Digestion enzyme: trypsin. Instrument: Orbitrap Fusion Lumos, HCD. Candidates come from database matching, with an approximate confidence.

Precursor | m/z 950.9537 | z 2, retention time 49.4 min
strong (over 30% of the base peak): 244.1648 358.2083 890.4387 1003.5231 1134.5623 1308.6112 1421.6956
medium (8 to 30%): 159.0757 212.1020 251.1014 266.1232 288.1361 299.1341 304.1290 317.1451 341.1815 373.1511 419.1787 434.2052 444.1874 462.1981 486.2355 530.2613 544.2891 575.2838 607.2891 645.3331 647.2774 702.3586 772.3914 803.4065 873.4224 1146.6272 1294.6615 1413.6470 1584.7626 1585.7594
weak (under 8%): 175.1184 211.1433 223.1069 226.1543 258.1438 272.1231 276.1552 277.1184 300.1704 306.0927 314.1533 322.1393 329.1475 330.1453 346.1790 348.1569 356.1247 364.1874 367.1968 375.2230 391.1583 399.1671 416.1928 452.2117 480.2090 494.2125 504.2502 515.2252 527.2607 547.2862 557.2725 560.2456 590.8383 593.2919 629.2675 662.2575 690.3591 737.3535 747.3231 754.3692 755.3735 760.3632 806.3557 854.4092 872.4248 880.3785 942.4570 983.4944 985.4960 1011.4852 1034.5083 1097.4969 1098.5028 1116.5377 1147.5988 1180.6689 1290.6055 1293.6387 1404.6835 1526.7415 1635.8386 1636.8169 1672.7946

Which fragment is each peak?
- y2 +PK, 244.1648
- y3 +N, 358.2083
- y4 +W, 544.2891
- y5 +T, 645.3331
- y6 +G, 702.3586
- y7 +T, 803.4065
- y8 +S, 890.4387
- y9 +I, 1003.5231
- y10 +M, 1134.5623
- y11 +C(pam), 1308.6112
- y12 +L, 1421.6956
- y13 +Y, 1584.7626
- b2 +GT, 159.0757
- b4 +AS, 317.1451
- b5 +Y, 480.2090
- b6 +L, 593.2919
- b10, 1098.5028
- y2-H2O, 226.1543
- y3-NH3, 341.1815
- y4-NH3, 527.2607
- y8-H2O, 872.4248
- y8-NH3, 873.4224
- y10-H2O, 1116.5377
- y11-H2O, 1290.6055
- y12-NH3, 1404.6835
- b3-H2O, 212.1020
- b4-H2O, 299.1341
- b5-H2O, 462.1981
- b6-H2O, 575.2838
- b8-H2O, 880.3785
- a5, 452.2117
- internal-SY-CO, 223.1069
- internal-SY, 251.1014
- internal-LC(pam), 288.1361
- internal-ASY-H2O, 304.1290
- internal-C(pam)M, 306.0927
- internal-ASY, 322.1393
- internal-SYL-H2O, 346.1790
- internal-SYL, 364.1874
- internal-LC(pam)M, 419.1787
- y13 iso1, 1585.7594

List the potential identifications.
GTASYLC(pam)MISTGTWNPK
Confidence: strong

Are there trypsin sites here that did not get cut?
Count: 0.

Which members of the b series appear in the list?
b2, b4, b5, b6 and b10.